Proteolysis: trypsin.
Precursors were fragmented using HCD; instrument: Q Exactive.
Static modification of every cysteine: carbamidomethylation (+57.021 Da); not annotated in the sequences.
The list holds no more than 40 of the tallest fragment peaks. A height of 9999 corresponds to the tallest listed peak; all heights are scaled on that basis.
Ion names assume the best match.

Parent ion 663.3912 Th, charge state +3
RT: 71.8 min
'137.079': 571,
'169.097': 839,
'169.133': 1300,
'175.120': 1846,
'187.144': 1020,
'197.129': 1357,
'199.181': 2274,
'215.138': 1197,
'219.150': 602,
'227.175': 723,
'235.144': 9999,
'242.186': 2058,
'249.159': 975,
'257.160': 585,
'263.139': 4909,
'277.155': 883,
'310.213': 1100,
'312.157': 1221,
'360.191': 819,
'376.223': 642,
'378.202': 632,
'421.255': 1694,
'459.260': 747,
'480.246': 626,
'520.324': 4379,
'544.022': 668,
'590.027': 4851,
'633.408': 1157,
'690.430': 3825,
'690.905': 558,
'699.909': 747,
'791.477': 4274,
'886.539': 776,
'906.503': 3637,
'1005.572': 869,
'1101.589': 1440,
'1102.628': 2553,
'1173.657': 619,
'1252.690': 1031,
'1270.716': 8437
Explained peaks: 175.120 (y1), 421.255 (y3), 520.324 (y4), 633.408 (y5), 690.430 (y6), 791.477 (y7), 906.503 (y8), 1005.572 (y9), 1102.628 (y10), 1173.657 (y11), 1270.716 (y12), 699.909 (y13^2), 263.139 (b2), 376.223 (b3), 886.539 (b8), 257.160 (y2-NH3), 690.905 (y13-H2O^2), 459.260 (b4-H2O), 235.144 (a2), 169.097 (int. PA), 169.133 (int. PV-CO), 187.144 (int. LT-CO), 197.129 (int. PV), 215.138 (int. LT), 242.186 (int. LK), 249.159 (int. YL-CO), 277.155 (int. YL), 312.157 (int. PVD), 360.191 (int. YLT-H2O), 378.202 (int. YLT), 480.246 (int. PAPVD)
First choice: VYLTLKPAPVDTGIVFVR (very strong)
Monoisotopic mass: 1987.1506 Da
Error: +0.6 ppm
Intensity explained: 83%
Bond coverage: 14 of 17
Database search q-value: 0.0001
Residues whose order the peaks leave open: V1-Y2, T4-L5, F16-V17